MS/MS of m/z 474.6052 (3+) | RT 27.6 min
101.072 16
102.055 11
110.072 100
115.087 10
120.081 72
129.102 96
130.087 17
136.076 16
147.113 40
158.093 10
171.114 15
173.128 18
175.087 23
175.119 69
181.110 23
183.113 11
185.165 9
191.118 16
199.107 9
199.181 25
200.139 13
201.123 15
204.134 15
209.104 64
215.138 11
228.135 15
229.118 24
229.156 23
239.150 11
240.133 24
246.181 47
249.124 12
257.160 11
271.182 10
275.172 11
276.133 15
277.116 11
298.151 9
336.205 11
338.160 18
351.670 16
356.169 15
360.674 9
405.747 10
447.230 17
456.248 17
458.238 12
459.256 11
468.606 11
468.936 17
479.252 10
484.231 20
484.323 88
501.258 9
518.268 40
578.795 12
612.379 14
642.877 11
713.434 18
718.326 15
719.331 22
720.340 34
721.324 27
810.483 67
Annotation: none made
Candidate sequences: unidentified

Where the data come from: Digestion: trypsin. Mass spectrometer: Q Exactive HF-X. Fragmentation method: HCD.